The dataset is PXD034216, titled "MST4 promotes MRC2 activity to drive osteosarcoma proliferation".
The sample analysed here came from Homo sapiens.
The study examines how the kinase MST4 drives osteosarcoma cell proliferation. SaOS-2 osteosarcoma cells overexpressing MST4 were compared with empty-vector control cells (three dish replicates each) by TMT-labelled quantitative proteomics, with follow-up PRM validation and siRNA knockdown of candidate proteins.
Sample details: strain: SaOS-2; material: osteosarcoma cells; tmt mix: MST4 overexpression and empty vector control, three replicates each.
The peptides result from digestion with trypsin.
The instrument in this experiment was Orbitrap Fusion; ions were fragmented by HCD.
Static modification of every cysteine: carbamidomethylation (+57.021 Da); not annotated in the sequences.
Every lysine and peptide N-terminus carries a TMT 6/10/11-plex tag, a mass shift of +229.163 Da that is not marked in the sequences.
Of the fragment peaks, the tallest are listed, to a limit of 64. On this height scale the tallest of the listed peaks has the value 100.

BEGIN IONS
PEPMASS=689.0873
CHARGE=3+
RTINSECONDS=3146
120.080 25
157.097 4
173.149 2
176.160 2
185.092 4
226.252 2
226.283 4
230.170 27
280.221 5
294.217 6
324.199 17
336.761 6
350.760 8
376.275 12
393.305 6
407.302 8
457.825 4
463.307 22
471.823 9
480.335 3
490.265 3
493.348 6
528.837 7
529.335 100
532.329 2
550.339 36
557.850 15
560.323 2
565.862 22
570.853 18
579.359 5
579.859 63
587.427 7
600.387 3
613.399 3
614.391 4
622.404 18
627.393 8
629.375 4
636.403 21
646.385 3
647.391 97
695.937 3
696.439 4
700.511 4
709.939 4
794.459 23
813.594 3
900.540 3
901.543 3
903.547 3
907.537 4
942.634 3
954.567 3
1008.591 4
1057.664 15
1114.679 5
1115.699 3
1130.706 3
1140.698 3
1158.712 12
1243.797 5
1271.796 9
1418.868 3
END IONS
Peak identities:
  529.335 b5²⁺
  647.391 y4
  579.859 b6²⁺
  550.339 y3
  230.170 tag ion
  120.080 Imm-F
  794.459 y5
  463.307 y2
  636.403 b7²⁺
  570.853 b6-H2O²⁺
  324.199 y4²⁺
  1057.664 b5
  1158.712 b6
  376.275 y1
  471.823 b4²⁺
  1271.796 b7
  350.760 b2²⁺
  407.302 b3²⁺
  627.393 b7-H2O²⁺
  587.427 b1
  294.217 b1²⁺
  1243.797 a7
  629.375 y4-H2O
  709.939 b8²⁺
  157.097 internal PS-CO
  1008.591 y7
  907.537 y6
  185.092 internal PS
  700.511 b2
  1418.868 b8
  942.634 b4
  1140.698 b6-H2O
  813.594 b3
  532.329 y3-H2O
Candidate: KLLEDTLFPSSK, 99%
PTMs: only the fixed ones
Share of listed intensity explained: 79%
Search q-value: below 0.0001
Protein match: Chromosome alignment-maintaining phosphoprotein 1 (CHAMP1, Q96JM3)
Residues: 606-617
Residues whose order the peaks leave open: none